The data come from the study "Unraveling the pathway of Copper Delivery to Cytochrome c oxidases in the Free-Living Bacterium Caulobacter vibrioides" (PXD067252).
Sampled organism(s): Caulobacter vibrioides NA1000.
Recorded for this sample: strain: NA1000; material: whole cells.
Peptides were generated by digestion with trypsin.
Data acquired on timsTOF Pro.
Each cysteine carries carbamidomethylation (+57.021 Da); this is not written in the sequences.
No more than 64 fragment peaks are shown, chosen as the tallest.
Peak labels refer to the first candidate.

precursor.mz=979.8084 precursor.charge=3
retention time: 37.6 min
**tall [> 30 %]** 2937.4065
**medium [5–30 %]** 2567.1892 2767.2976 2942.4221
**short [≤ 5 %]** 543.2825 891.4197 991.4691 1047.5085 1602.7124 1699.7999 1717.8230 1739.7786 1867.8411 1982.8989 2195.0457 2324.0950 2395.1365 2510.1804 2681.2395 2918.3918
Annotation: 891.4197 = y7 | 1602.7124 = y14 | 1739.7786 = y15 +H | 1867.8411 = y16 +Q | 1047.5085 = y18^2+ +LI | 2195.0457 = y19 +T | 2324.0950 = y20 +E | 2395.1365 = y21 +A | 2510.1804 = y22 +D | 2567.1892 = y23 +G | 2767.2976 = y25 +SL | 543.2825 = b6 | 2937.4065 = precursor
Best match: AVSLGDAETLIQHPASMTHSPYTPEER
ID confidence: 0.90
Could also be: none close
Modifications: none; Chemical formula: C126H197N35O44S; Share of listed intensity explained: 89%; Protein: L-methionine gamma-lyase (CCNA_03271, A0A0H3CCV9); Position in protein: 336-362; Observed mass: 2936.403 Da; Residues the ladder does not order: A1-V2, S3-L4, P14-S20, P21-R27